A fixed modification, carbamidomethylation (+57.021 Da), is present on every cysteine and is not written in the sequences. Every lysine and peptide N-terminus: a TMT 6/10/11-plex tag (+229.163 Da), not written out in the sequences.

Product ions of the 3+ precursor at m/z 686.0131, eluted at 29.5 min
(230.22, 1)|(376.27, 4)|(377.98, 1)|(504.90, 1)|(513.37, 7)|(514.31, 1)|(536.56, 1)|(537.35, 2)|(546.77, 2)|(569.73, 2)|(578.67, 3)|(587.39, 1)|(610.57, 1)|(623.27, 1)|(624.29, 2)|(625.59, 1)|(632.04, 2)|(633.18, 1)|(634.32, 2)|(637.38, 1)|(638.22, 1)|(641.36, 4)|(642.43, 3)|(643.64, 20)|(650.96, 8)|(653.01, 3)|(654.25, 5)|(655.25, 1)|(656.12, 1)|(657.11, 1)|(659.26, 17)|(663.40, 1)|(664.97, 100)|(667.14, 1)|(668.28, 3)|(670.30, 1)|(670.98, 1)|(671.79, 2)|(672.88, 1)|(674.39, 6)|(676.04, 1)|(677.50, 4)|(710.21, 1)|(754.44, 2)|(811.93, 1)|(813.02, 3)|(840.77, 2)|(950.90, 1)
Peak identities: [(376.27, "y(1) +K"), (513.37, "y(2) +H"), (641.36, "y(3) +Q"), (664.97, "y(9)-H2O^2"), (643.64, "b(9)-NH3^2"), (514.31, "y(2) M+1")]
ID: EM[Oxidation]GFTNM[Oxidation]TEIQHK
Reliability: confident, 99%
Lower-ranked matches: none in contention
Chemical formula: C82[13C]8H144N20[15N]2O28S2
Calculated monoisotopic mass: 2055.0171 Da
Precursor mass error: +0.2 ppm
Taxon: Homo sapiens
Stretches of unproven order: E1-I10

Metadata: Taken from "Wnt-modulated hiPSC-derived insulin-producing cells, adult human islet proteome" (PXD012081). The sample was obtained from Homo sapiens. The protein sample was treated with trypsin for digestion. Fragmentation by CID; spectra measured on Orbitrap Fusion. Expect fragment mass errors of up to 0.5 m/z.